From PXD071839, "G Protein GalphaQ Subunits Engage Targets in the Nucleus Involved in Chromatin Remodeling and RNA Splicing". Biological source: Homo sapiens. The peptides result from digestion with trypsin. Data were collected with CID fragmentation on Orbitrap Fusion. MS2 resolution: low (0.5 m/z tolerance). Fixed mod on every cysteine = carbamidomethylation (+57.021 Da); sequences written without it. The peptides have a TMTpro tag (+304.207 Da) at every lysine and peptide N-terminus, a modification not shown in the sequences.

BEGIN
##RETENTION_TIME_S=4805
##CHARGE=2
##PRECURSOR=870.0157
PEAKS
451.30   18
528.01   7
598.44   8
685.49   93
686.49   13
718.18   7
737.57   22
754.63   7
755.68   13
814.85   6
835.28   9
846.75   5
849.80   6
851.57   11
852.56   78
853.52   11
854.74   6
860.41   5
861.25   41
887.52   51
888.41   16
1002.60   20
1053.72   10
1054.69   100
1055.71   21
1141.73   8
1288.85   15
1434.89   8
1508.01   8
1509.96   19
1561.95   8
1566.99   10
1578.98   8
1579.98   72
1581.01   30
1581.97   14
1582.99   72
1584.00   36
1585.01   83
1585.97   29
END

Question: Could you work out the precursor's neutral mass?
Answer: 1738.017 Da, from (m/z − 1.00728) × 2.

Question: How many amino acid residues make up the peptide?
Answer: 7 residues.

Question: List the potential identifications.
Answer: KDSDSFK
Est. probability: 0.98

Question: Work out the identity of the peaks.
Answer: b4 at 1054.69, y3 at 685.49, b2 at 852.56, y5 at 887.52, precursor-18^2+ at 861.25, b1 at 737.57, b4 isotope at 1055.71, y6 at 1002.60, y1 at 451.30, y5 isotope at 888.41, b6 at 1288.85, y3 isotope at 686.49, b2 isotope at 853.52, b5 at 1141.73, y2 at 598.44, b4^2+ at 528.01

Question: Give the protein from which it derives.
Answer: Integrin beta-1 (ITGB1, P05556), residues 438 to 444.